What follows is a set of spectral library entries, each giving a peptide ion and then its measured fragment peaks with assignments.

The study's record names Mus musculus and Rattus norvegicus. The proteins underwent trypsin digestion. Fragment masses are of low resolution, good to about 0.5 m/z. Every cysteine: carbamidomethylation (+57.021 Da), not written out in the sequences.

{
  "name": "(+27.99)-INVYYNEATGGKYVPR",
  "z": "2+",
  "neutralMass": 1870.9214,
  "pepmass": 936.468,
  "peak_mz": [272.2, 327.1, 355.2, 356.1, 371.2, 518.2, 519.3, 534.3, 570.3, 596.5, 622.3, 630.8, 662.4, 669.2, 677.7, 681.4, 719.5, 720.5, 751.9, 759.6, 776.5, 777.5, 799.3, 808.9, 809.6, 848.7, 857.7, 863.6, 866.2, 875.4, 877.5, 878.5, 894.3, 901.7, 905.7, 906.6, 909.9, 910.6, 948.6, 949.6, 1030.4, 1060.5, 1077.7, 1078.7, 1079.9, 1087.5, 1096.5, 1104.5, 1174.0, 1174.7, 1191.7, 1192.7, 1197.8, 1246.9, 1248.9, 1337.9, 1354.8, 1355.7, 1500.8, 1502.0, 1517.9, 1518.8, 1600.9, 1601.9],
  "RelativeIntensity": [13, 19, 39, 8, 22, 44, 10, 34, 9, 8, 9, 10, 15, 10, 22, 11, 26, 9, 39, 48, 90, 24, 10, 17, 9, 10, 14, 12, 10, 10, 74, 30, 10, 86, 17, 9, 10, 15, 90, 28, 8, 8, 44, 17, 9, 9, 13, 34, 10, 18, 100, 51, 9, 9, 9, 20, 80, 44, 11, 26, 67, 36, 22, 16],
  "label": ["y2", "", "b3", "b3 iso1", "y3", "b4", "b4 iso1", "y4", "", "y11++", "", "", "y5", "", "", "b5", "y6", "y6 iso1", "", "y13++", "y7", "", "", "y14++", "", "", "", "", "y15++", "", "y8", "y8 iso1", "", "", "", "", "", "", "y9", "y9 iso1", "", "y10-NH3", "y10", "y10 iso1", "", "", "b9", "", "", "y11-NH3", "y11", "y11 iso1", "", "", "", "", "y12", "y12 iso1", "y13-NH3", "", "y13", "y13 iso1", "b14", "b14 iso1"]
}
Conf.: 0.90

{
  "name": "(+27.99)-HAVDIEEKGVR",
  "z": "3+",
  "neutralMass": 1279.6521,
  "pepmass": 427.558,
  "peak_mz": [129.1, 166.1, 175.1, 209.1, 215.1, 221.3, 222.2, 230.3, 237.1, 240.1, 243.1, 256.2, 284.1, 285.7, 294.7, 296.2, 331.2, 333.2, 342.0, 350.2, 350.8, 355.1, 356.4, 357.1, 359.2, 373.3, 376.4, 392.1, 395.5, 397.6, 398.4, 399.3, 400.0, 401.0, 433.2, 451.2, 459.4, 460.2, 466.0, 472.0, 473.4, 476.3, 498.4, 499.3, 502.9, 508.8, 514.1, 514.9, 518.5, 522.9, 528.5, 536.1, 546.4, 558.4, 564.2, 569.4, 570.4, 588.4, 589.5, 665.4, 675.5, 693.4, 717.5, 804.5],
  "RelativeIntensity": [10, 17, 16, 15, 11, 8, 6, 6, 15, 9, 16, 13, 8, 100, 33, 6, 94, 6, 9, 37, 10, 6, 12, 26, 8, 7, 7, 7, 7, 18, 9, 7, 7, 9, 34, 74, 45, 8, 10, 21, 41, 6, 7, 7, 12, 43, 12, 6, 7, 88, 6, 14, 11, 97, 22, 12, 24, 60, 6, 13, 19, 22, 17, 6],
  "label": ["", "b1", "y1", "a2", "", "", "", "y4++", "b2", "y6+++", "", "y2-H2O", "", "", "y5++", "", "y3", "", "", "", "", "", "", "", "y6++", "", "", "", "", "", "", "", "", "", "b4-H2O", "b4", "y4", "y4 iso1", "", "", "y8++", "", "", "", "", "", "", "", "", "y9++", "", "", "", "y10++", "b5", "", "y5-H2O", "y5", "y5 iso1", "", "", "b6", "y6", ""]
}
Conf.: 0.85